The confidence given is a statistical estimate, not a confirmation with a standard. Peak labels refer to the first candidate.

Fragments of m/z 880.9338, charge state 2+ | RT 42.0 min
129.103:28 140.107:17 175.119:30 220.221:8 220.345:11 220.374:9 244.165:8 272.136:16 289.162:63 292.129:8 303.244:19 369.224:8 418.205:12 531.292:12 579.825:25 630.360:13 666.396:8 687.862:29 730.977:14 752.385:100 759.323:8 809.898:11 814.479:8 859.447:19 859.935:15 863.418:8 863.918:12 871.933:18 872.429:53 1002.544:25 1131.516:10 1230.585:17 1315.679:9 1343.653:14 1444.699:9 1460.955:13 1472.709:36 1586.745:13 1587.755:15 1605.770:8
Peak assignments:
175.12 y1 +R
289.16 y2 +N
418.21 y3 +E
531.29 y4 +I
630.36 y5 +V
814.48 y6 +K(prop)
1002.54 y8 +GM
579.83 y9^2 +R
687.86 y11^2 +SE
752.39 y12^2 +E
809.90 y13^2 +D
759.32 b7
1131.52 b10 +GMK(prop)
1230.59 b11 +V
1343.65 b12 +I
1472.71 b13 +E
1586.75 b14 +N
272.14 y2-NH3
871.93 precursor-H2O^2
872.43 precursor-NH3^2
1587.76 b14 iso1
Rank 1: AADESERGMK(prop)VIENR
Certainty: probable, 90%
Molecular formula: C71H121N23O27S; Precursor mass error: +0.4 ppm; Cleavages seen: 11 of 14; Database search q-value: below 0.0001; Stretches of unproven order: S5-E6, G8-M9

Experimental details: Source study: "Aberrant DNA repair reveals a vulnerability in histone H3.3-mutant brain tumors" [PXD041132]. Organism: Homo sapiens. Recorded for this sample: strain: U2OS; material: cells (histone gel bands from total extract). Digest: trypsin. Instrument: Q Exactive HF (fragmentation by HCD).